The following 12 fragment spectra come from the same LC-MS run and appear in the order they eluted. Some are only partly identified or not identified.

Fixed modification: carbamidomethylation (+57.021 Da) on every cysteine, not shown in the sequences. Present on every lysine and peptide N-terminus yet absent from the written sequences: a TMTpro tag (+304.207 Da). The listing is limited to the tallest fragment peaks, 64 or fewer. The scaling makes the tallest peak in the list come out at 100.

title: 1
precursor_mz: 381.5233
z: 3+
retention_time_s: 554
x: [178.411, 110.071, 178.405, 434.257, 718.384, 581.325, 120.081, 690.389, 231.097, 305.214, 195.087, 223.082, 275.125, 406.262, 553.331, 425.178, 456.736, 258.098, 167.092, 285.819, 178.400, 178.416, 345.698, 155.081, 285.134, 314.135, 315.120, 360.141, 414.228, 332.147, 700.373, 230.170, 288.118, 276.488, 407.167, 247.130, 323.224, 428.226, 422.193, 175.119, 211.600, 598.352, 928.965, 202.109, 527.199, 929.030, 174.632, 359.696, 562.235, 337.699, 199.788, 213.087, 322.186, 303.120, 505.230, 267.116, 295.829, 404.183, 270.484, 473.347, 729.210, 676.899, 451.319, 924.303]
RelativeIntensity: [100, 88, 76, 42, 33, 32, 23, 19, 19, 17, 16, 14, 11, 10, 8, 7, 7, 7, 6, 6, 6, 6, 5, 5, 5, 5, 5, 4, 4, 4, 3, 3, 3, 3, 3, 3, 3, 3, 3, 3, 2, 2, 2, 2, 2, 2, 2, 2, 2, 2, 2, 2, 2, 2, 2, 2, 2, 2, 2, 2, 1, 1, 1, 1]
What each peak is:
231.097,y2 +PD
288.118,y3 +G
425.178,y4 +H
562.235,y5 +H
434.257,b1 +E
581.325,b2 +F
718.384,b3 +H
359.696,b3²⁺
428.226,b4²⁺ +H
456.736,b5²⁺ +G
213.087,y2-H2O
407.167,y4-H2O
700.373,b3-H2O
406.262,a1
553.331,a2
690.389,a3
155.081,int(GP)
167.092,int(HG-CO)
195.087,int(HG)
247.130,int(HH-CO)
275.125,int(HH)
285.134,int(FH)
332.147,int(HHG)
422.193,int(FHH)
110.071,imm. H
120.081,imm. F
305.214,cleaved tag
Putative IDs: {"EFHHGPD": "95%"}
Cleavages seen: 5 of 6
Organism: Homo sapiens

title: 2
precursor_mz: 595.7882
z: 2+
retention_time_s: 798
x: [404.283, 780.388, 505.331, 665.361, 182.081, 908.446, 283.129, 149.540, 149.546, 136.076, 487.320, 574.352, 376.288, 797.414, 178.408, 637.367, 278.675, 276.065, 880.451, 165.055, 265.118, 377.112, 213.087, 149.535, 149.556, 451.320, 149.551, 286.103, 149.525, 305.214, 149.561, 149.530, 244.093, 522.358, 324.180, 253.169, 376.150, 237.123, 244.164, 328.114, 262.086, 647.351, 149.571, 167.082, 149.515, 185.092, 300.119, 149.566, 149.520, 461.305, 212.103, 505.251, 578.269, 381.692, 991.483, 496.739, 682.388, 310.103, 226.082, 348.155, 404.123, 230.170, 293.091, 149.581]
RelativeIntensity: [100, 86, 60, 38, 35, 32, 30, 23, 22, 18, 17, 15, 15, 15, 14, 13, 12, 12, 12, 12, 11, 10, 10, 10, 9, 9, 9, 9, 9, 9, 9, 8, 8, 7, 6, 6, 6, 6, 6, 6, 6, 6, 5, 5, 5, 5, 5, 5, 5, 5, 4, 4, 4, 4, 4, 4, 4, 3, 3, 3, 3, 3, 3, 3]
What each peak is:
182.081,y1 +Y
283.129,y2 +T
404.283,b1 +V
505.331,b2 +T
665.361,b3 +C
780.388,b4 +D
908.446,b5 +Q
265.118,y2-H2O
487.320,b2-H2O
647.351,b3-H2O
991.483,b6-H2O
376.288,a1
637.367,a3
880.451,a5
244.093,int(DQ)
262.086,int(TC)
276.065,int(CD)
377.112,int(TCD)
404.123,int(CDQ)
136.076,imm. Y
305.214,cleaved tag
Putative IDs: {"VTCDQTY": "99%"}
Cleavages seen: 6 of 6
Organism: Homo sapiens

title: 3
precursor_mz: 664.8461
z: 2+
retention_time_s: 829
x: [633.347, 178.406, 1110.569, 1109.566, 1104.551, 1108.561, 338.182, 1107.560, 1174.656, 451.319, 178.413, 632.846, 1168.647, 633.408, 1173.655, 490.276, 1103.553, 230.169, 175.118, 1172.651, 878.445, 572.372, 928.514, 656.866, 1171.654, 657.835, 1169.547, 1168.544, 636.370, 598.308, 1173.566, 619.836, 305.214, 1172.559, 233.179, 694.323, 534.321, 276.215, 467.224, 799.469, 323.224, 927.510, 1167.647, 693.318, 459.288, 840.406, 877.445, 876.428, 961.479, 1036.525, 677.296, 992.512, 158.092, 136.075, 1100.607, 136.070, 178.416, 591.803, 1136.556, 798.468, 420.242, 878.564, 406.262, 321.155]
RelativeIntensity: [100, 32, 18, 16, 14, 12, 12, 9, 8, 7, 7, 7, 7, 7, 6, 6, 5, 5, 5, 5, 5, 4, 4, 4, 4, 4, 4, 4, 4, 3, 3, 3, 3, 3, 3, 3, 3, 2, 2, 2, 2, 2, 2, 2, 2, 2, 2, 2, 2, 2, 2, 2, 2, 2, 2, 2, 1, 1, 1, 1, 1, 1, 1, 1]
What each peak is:
175.118,y1 +R
338.182,y2 +Y
467.224,y3 +E
693.318,y5 +PE
877.445,y7 +AL
636.370,b3 +M[+15.9949]AL
158.092,y1-NH3
321.155,y2-NH3
459.288,b2-CH4SO
572.372,b3-CH4SO
798.468,b5-CH4SO
927.510,b6-CH4SO
1136.556,b7-H2O
632.846,precursor-CH4SO²⁺
136.075,imm. Y
305.214,cleaved tag
Putative IDs: {"M[+15.9949]ALPEEYR": "80%"}

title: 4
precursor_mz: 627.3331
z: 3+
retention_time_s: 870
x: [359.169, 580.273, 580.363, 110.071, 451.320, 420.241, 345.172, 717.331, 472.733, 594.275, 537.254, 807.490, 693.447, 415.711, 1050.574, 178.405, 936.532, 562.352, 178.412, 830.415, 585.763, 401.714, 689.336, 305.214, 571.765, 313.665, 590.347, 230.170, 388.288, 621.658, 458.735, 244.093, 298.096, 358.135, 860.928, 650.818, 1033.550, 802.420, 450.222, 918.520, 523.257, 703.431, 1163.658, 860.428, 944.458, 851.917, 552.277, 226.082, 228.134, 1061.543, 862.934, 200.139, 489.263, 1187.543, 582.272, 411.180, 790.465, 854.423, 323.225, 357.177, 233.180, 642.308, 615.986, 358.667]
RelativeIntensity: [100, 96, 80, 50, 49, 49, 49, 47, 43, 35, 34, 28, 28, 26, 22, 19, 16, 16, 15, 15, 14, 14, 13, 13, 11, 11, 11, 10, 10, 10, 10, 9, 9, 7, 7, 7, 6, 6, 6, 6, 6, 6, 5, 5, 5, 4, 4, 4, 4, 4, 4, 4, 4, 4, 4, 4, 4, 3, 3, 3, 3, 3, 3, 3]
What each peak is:
451.320,y1 +K
580.363,y2 +E
693.447,y3 +I
807.490,y4 +N
936.532,y5 +E
1050.574,y6 +N
1163.658,y7 +L
420.241,b1 +N[+0.9840]
580.273,b2 +C
717.331,b3 +H
359.169,b3²⁺
830.415,b4 +L
415.711,b4²⁺
944.458,b5 +N
472.733,b5²⁺
537.254,b6²⁺ +E
1187.543,b7 +N
594.275,b7²⁺
650.818,b8²⁺ +I
562.352,y2-H2O
790.465,y4-NH3
918.520,y5-H2O
1033.550,y6-NH3
585.763,b7-NH3²⁺
642.308,b8-NH3²⁺
552.277,a2
689.336,a3
802.420,a4
621.658,precursor-NH3³⁺
200.139,int(LN-CO)
226.082,int(NE-H2O)
228.134,int(LN)
244.093,int(NE)
298.096,int(CH)
357.177,int(LNE)
358.135,int(NEN)
411.180,int(CHL)
110.071,imm. H
305.214,cleaved tag
Putative IDs: {"N[+0.9840]CHLNENIEK": "99%"}
Cleavages seen: 9 of 9

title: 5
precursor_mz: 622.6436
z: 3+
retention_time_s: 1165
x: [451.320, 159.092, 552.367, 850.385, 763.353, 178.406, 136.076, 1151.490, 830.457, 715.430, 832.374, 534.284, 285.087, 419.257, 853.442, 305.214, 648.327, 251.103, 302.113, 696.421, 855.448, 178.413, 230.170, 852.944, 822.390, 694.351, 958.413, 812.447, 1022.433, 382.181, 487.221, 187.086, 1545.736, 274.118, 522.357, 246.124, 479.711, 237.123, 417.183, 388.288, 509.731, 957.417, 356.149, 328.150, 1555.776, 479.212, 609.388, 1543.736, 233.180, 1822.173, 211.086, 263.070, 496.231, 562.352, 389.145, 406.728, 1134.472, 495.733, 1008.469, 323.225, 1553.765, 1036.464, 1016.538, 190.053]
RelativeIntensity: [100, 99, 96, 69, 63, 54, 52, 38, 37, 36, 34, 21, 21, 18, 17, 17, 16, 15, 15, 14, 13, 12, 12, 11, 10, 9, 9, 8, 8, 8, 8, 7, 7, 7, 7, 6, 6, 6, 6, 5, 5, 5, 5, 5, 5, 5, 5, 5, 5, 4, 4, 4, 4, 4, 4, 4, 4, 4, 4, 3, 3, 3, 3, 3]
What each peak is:
451.320,y1 +K
552.367,y2 +T
715.430,y3 +Y
830.457,y4 +D
1016.538,y5 +W
419.257,b1 +N
534.284,b2 +D
648.327,b3 +N
763.353,b4 +D
850.385,b5 +S
1036.464,b6 +W
1151.490,b7 +D
812.447,y4-H2O
406.728,y4-H2O²⁺
832.374,b5-H2O
1134.472,b7-NH3
822.390,a5
1008.469,a6
246.124,int(SW-CO)
274.118,int(SW)
302.113,int(WD)
389.145,int(DSW)
136.076,imm. Y
159.092,imm. W
305.214,cleaved tag
Putative IDs: {"NDNDSWDYTK": "99%"}
Cleavages seen: 9 of 9
Organism: Homo sapiens

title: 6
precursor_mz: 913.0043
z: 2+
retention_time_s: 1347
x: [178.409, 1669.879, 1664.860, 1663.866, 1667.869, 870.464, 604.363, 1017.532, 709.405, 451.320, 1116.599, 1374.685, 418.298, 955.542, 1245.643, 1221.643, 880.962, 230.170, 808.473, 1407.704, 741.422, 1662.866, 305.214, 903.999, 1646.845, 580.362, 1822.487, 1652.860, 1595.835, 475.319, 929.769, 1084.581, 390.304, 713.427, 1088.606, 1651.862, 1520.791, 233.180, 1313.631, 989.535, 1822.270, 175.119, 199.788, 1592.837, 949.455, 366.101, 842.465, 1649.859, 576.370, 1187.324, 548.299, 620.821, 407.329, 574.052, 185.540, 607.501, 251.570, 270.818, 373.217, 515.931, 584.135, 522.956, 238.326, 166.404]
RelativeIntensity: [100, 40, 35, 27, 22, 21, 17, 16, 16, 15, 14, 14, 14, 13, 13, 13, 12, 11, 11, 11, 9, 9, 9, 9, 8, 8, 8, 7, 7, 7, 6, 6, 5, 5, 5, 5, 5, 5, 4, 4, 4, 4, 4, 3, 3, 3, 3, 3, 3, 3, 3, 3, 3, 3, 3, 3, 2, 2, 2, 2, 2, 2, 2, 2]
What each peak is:
451.320,y1 +K
580.362,y2 +E
709.405,y3 +E
808.473,y4 +V
955.542,y5 +F
1084.581,y6 +E
1221.643,y7 +H
1407.704,y9 +GE
418.298,b1 +L
475.319,b2 +G
604.363,b3 +E
741.422,b4 +H
870.464,b5 +E
1017.532,b6 +F
1116.599,b7 +V
1245.643,b8 +E
1374.685,b9 +E
390.304,a1
576.370,a3
713.427,a4
842.465,a5
989.535,a6
1088.606,a7
903.999,precursor-H2O²⁺
305.214,cleaved tag
Putative IDs: {"LGEHEFVEEK": "99%"}
Cleavages seen: 9 of 9
Organism: Homo sapiens

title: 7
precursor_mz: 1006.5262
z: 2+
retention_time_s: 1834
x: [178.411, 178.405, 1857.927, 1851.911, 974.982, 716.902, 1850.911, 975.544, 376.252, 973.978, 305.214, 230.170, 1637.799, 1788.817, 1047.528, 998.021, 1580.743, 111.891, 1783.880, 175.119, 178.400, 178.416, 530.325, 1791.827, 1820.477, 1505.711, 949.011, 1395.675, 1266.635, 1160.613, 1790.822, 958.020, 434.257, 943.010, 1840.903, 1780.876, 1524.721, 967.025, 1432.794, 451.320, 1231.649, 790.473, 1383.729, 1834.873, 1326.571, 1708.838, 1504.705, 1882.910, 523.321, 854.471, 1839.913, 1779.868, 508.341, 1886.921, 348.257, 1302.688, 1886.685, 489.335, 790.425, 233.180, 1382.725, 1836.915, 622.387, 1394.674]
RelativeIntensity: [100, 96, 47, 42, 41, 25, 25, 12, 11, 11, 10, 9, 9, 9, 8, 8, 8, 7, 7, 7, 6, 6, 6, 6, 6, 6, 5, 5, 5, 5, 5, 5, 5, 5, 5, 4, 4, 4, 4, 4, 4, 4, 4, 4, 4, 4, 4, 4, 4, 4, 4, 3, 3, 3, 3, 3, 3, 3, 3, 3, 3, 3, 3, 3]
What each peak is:
451.320,y1 +K
508.341,y2 +G
1394.674,y9
376.252,b1 +A
489.335,b2 +L
1504.705,b10
1047.528,y6-NH3
1505.711,y10-H2O
348.257,a1
998.021,precursor-NH3²⁺
305.214,cleaved tag
Putative IDs: {"ALEESNYELEGK + a sodium ion in place of a proton (+21.982 Da) (site open)": "25%"}

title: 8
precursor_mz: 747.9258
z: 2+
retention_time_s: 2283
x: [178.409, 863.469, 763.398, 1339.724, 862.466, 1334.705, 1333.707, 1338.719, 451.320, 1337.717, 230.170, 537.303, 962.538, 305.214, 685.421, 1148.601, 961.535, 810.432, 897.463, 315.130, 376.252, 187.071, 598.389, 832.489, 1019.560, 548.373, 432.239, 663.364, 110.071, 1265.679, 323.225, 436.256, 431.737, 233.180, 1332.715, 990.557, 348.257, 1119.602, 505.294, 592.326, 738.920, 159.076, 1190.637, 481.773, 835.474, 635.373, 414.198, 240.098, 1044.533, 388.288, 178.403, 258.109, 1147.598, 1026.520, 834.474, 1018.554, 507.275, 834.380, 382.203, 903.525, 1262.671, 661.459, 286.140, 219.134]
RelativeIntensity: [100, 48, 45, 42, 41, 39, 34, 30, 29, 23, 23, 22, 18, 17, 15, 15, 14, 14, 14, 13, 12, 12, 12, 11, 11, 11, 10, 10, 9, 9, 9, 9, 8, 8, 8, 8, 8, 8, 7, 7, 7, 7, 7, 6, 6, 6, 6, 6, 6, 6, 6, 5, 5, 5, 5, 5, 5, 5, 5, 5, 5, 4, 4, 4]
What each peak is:
451.320,y1 +K
598.389,y2 +F
685.421,y3 +S
832.489,y4 +F
903.525,y5 +A
990.557,y6 +S
1119.602,y7 +E
376.252,b1 +A
505.294,b2 +E
592.326,b3 +S
663.364,b4 +A
810.432,b5 +F
897.463,b6 +S
1044.533,b7 +F
1026.520,b7-H2O
348.257,a1
635.373,a4
738.920,precursor-H2O²⁺
305.214,cleaved tag
Putative IDs: {"AESAFSFK": "99%"}
Cleavages seen: 7 of 7
Organism: Homo sapiens

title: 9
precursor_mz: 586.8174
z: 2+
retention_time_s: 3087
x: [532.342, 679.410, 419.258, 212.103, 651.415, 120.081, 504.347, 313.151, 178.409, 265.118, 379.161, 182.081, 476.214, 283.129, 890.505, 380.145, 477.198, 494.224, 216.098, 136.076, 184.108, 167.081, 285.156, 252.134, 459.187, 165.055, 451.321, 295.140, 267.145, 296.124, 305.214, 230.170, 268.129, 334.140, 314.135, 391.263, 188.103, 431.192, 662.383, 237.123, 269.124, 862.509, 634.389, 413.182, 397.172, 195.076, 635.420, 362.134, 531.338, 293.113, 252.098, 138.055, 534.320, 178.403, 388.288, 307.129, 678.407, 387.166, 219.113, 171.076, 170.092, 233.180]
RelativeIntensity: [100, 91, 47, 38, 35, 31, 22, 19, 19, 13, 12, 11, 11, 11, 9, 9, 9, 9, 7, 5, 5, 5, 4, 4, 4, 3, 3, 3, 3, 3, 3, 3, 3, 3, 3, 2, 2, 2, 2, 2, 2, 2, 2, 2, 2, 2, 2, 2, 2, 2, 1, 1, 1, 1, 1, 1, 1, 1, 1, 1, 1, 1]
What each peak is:
182.081,y1 +Y
283.129,y2 +T
397.172,y3 +N
494.224,y4 +P
419.258,b1 +N
532.342,b2 +L
679.410,b3 +F
890.505,b5 +PN
265.118,y2-H2O
379.161,y3-H2O
380.145,y3-NH3
476.214,y4-H2O
477.198,y4-NH3
662.383,b3-NH3
391.263,a1
504.347,a2
651.415,a3
862.509,a5
184.108,int(PN-CO)
188.103,int(NT-CO)
212.103,int(PN)
216.098,int(NT)
295.140,int(PNT-H2O)
313.151,int(PNT)
120.081,imm. F
136.076,imm. Y
305.214,cleaved tag
Putative IDs: {"NLFPNTY": "99%"}
Cleavages seen: 6 of 6
Organism: Homo sapiens

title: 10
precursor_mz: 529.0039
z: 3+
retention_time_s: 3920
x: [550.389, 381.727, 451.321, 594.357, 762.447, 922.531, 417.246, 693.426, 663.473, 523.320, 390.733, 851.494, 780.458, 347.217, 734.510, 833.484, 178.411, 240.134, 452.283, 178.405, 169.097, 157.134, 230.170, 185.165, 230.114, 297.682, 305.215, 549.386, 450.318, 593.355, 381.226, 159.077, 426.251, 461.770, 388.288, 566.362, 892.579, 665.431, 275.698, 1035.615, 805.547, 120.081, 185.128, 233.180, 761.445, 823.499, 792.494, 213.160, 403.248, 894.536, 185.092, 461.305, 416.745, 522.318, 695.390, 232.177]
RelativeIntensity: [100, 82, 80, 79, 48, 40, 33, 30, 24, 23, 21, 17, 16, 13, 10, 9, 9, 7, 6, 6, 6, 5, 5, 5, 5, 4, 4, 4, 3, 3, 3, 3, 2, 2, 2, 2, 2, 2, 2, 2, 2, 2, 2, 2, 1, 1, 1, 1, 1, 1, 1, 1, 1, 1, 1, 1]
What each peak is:
451.321,y1 +K
550.389,y2 +V
275.698,y2²⁺
663.473,y3 +I
734.510,y4 +A
805.547,y5 +A
892.579,y6 +S
452.283,b1 +F
523.320,b2 +A
594.357,b3 +A
693.426,b4 +V
780.458,b5 +S
851.494,b6 +A
922.531,b7 +A
1035.615,b8 +I
762.447,b5-H2O
833.484,b6-H2O
566.362,a3
665.431,a4
823.499,a6
894.536,a7
157.134,int(AI-CO)
159.077,int(SA)
185.128,int(AI)
185.165,int(IV-CO)
213.160,int(IV)
230.114,int(SAA)
120.081,imm. F
305.215,cleaved tag
Putative IDs: {"FAAVSAAIVK": "99%"}
Cleavages seen: 9 of 9
Organism: Homo sapiens

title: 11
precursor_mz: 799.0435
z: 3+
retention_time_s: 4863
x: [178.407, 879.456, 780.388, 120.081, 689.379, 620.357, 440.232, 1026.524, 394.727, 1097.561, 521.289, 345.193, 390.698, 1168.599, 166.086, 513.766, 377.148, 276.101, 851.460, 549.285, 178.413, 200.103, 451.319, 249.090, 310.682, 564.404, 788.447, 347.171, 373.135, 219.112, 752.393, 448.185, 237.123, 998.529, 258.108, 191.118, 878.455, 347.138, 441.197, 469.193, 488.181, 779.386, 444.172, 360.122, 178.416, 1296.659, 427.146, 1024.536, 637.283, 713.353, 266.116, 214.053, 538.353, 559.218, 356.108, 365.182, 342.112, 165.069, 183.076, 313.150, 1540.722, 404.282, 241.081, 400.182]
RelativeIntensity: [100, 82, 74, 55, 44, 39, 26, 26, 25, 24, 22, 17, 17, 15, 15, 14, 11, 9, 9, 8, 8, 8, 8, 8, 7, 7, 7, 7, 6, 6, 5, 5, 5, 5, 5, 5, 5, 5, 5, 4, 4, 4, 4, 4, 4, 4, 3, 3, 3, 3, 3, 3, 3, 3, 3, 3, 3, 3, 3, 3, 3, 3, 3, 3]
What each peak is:
166.086,y1 +F
237.123,y2 +A
365.182,y3 +Q
521.289,b2 +TD
620.357,b3 +V
780.388,b4 +C
879.456,b5 +V
1026.524,b6 +F
1097.561,b7 +A
1168.599,b8 +A
1296.659,b9 +Q
1540.722,b11 +ED
219.112,y2-H2O
347.171,y3-H2O
752.393,a4
851.460,a5
998.529,a6
200.103,int(AQ)
249.090,int(TM[+15.9949])
258.108,int(QE)
276.101,int(M[+15.9949]Q)
347.138,int(M[+15.9949]QA)
373.135,int(QED)
377.148,int(TM[+15.9949]Q)
400.182,int(AAQE)
444.172,int(AQED)
448.185,int(TM[+15.9949]QA)
120.081,imm. F
Putative IDs: {"TDVCVFAAQEDLETM[+15.9949]QAF": "99%"}
Cleavages seen: 12 of 17
Organism: Homo sapiens

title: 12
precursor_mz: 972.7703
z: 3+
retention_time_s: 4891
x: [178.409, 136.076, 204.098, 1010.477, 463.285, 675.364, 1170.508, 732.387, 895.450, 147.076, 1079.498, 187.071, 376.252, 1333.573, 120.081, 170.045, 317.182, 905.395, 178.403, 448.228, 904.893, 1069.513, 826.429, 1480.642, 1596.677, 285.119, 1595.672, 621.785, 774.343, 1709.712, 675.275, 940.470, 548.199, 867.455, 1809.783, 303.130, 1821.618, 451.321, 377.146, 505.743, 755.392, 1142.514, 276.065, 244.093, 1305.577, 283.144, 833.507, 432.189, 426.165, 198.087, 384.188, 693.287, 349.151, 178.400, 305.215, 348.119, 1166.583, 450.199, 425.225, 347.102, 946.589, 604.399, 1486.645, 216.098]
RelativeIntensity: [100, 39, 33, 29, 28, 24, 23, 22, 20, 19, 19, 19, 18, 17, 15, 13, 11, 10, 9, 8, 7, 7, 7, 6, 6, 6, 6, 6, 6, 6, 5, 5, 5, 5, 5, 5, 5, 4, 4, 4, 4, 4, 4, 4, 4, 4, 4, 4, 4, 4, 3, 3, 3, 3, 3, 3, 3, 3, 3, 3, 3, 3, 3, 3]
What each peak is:
147.076,y1 +Q
204.098,y2 +G
317.182,y3 +I
376.252,b1 +A
463.285,b2 +S
675.364,b4 +PD
732.387,b5 +G
895.450,b6 +Y
1010.477,b7 +D
1170.508,b8 +C
1333.573,b9 +Y
1480.642,b10 +F
1595.672,b11 +D
1709.712,b12 +N
187.071,y2-NH3
867.455,a6
1142.514,a8
1305.577,a9
198.087,int(NT-H2O)
216.098,int(NT)
244.093,int(GGE)
276.065,int(DC)
285.119,int(SNT-H2O)
303.130,int(SNT)
349.151,int(FSN)
377.146,int(FDN)
426.165,int(YFD)
450.199,int(FSNT)
548.199,int(PDGYD)
120.081,imm. F
136.076,imm. Y
305.215,cleaved tag
1596.677,b11 13C
Putative IDs: {"ASPDGYDCYFDNVGGEFSNTVIGQ": "99%"}
Cleavages seen: 14 of 23
Organism: Homo sapiens

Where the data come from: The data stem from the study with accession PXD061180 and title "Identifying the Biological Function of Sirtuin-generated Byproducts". The specimen is from Homo sapiens. Conditions of this sample: strain: HCT116; material: cell lysate; extract: soluble fraction after 48-58 °C heat gradient; multiplexed treatments: water control, O-acetyl-ADP-ribose, ADP-ribose, nicotinamide, NAD, AMP (1 mM each). Digestion protease: trypsin. Fragment spectra were generated by HCD and measured on Orbitrap Fusion Lumos.